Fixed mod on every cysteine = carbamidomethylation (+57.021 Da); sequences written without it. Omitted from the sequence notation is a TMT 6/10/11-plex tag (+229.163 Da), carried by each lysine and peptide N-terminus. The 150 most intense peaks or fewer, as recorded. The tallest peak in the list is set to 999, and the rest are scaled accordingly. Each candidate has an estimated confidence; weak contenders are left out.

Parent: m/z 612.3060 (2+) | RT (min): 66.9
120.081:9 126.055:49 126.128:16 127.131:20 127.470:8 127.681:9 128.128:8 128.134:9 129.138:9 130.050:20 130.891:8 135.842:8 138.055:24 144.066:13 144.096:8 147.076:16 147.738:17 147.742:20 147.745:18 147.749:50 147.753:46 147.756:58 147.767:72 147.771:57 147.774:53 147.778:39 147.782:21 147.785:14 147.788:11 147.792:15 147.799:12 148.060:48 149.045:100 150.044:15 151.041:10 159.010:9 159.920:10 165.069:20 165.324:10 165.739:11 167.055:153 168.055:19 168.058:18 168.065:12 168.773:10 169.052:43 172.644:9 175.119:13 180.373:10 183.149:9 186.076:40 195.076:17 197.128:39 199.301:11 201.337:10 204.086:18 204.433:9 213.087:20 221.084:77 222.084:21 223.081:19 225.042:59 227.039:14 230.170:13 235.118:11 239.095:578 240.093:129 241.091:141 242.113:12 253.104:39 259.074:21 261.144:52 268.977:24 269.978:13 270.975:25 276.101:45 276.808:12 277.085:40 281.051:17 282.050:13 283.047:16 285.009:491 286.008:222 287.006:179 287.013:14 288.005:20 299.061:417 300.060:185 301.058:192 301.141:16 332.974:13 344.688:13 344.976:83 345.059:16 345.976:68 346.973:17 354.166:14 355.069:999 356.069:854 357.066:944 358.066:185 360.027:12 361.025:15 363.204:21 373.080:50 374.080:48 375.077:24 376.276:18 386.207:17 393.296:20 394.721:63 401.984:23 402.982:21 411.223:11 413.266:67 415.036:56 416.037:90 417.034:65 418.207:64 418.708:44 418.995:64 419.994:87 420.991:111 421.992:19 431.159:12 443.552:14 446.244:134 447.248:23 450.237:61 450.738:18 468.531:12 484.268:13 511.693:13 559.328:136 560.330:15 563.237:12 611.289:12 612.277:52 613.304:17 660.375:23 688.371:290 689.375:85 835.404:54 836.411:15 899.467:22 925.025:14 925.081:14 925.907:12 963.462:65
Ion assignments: 148.060 -> y1 +E; 261.144 -> y2 +I; 446.244 -> b2 +TD; 559.328 -> b3 +L; 688.371 -> b4 +E; 835.404 -> b5 +M(ox); 963.462 -> b6 +Q; 130.050 -> y1-H2O; 899.467 -> b6-CH4SO; 660.375 -> a4; 230.170 -> cleaved tag; 126.128 -> reporter ion; 127.131 -> reporter ion; 128.128 -> reporter ion; 128.134 -> reporter ion; 129.138 -> reporter ion; 447.248 -> b2 isotope; 560.330 -> b3 isotope; 689.375 -> b4 isotope; 836.411 -> b5 isotope
What it could be:
1) TDLEM(ox)QIE (80%)
2) another sequence or form (20%)

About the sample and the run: Material from Homo sapiens was analysed. The study asks which biological pathways depend on each of the three main O-glycan initiating enzymes (GalNAc-T1, T2, T3) in keratinocytes. Isogenic HaCaT knockout lines were compared with wild type using transcriptomics, phosphoproteomics and differential O-glycoproteomics. These runs are high pH fractions of one TMT10plex-labelled mix of wild type and knockout clones, enriched for O-glycopeptides by Jacalin lectin. Conditions of this sample: run type: fraction series; strain: HaCaT; material: keratinocyte cell line; extract: Jacalin lectin enriched desialylated O-glycopeptides; method: TMT10plex, Orbitrap Fusion, HCD/ETD; mixed conditions: wild type, GALNT1 knockout, GALNT2 knockout, GALNT3 knockout (three clones each); fraction: high pH wash. Peptides were generated by digestion with trypsin.